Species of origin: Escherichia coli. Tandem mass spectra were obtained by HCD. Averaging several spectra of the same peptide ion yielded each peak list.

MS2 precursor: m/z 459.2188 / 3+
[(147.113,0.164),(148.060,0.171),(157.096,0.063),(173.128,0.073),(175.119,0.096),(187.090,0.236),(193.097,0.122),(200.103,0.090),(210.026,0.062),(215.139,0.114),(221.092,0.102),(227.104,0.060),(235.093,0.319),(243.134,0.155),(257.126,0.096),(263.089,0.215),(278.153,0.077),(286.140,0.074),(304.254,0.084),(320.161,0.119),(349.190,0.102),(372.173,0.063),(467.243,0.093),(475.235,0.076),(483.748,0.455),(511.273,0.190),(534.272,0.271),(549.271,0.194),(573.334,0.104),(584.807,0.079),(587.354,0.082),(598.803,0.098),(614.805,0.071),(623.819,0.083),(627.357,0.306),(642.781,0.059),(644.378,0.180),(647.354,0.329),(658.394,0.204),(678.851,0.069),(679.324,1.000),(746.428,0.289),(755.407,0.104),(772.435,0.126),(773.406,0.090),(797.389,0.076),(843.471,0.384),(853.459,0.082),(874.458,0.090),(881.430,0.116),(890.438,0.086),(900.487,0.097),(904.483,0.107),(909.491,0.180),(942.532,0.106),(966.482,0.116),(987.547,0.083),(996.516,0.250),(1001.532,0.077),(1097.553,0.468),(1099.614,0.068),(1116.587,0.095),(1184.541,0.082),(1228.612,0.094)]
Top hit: M[Oxidation]MTSYVIGQAMK
Confidence: low
Other candidates: MM[Oxidation]TSYVIGQAMK [low]
Positional isomers that this scan does not fully resolve.
Taxon: Escherichia coli
Assigned peaks under the best match:
- y1, 147.113
- y2, 278.153
- y3, 349.190
- y5, 534.272
- y6, 647.354
- y7, 746.428
- y8, 909.491
- y9, 996.516
- y10, 1097.553
- y11, 1228.612
- y11^2, 614.805
- internal GQA, 257.126